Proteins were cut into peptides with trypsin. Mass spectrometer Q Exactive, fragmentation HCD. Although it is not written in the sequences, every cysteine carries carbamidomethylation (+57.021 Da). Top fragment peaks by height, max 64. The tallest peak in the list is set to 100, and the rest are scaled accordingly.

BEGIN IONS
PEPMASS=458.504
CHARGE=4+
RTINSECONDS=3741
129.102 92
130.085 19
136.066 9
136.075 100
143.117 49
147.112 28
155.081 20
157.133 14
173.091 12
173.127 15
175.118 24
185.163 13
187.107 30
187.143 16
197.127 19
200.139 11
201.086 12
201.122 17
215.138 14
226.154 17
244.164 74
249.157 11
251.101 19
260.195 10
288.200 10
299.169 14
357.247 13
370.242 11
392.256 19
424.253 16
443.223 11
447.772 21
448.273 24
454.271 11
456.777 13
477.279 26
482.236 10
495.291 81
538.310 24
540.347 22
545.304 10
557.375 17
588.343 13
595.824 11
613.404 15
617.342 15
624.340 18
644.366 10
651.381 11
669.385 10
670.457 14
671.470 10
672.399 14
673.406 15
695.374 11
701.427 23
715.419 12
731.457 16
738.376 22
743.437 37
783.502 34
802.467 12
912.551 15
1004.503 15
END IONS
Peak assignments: 129.102 is y1-H2O, 130.085 is y1-NH3, 136.075 is immonium Y, 147.112 is y1, 226.154 is y2-H2O, 244.164 is y2, 299.169 is int(GLQ), 357.247 is y3, 370.242 is int(LQK), 392.256 is y7 2+, 447.772 is y8-H2O 2+, 448.273 is y8-NH3 2+, 456.777 is y8 2+, 495.291 is b5-H2O, 538.310 is y9 2+, 595.824 is y10 2+, 613.404 is y5, 624.340 is y11 2+, 738.376 is b8-H2O, 783.502 is y7, 912.551 is y8
Candidate sequences:
1) AALKEAGDYEGLQKLPK (99%)
Modified residues: none | Calculated monoisotopic mass: 1829.9887 Da | Intensity explained: 49% | Bonds covered: 9 of 16 | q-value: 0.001